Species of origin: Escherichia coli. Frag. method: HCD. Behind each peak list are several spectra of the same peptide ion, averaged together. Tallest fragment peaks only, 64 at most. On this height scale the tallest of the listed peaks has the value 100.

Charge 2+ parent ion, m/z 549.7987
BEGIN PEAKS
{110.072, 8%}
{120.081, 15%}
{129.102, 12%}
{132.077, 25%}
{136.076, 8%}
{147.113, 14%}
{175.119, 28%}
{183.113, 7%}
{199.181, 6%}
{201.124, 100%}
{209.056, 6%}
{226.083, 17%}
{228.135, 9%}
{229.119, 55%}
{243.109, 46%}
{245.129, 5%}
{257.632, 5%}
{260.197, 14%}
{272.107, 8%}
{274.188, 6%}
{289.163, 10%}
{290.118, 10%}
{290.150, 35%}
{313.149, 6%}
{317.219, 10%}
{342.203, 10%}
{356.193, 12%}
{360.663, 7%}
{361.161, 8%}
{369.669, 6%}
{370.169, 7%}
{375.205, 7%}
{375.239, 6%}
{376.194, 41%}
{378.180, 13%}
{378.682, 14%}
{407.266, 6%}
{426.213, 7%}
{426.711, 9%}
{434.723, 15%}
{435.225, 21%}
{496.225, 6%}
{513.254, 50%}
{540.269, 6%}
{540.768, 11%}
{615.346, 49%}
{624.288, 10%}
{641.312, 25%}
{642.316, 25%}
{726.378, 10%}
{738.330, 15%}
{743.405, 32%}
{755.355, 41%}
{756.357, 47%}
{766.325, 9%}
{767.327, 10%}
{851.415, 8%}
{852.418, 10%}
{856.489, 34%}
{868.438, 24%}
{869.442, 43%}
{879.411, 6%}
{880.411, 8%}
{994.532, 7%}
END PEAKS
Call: NQIQPITER
ID confidence: 99%
Modified residues: none; Formula: C46H79N15O16; Calculated monoisotopic mass: 1097.5829 Da
Fragment ions: [(175.119, "y1"), (226.083, "b2-NH3"), (243.109, "b2"), (356.193, "b3"), (615.346, "y5"), (726.378, "y6-NH3"), (743.405, "y6"), (856.489, "y7")]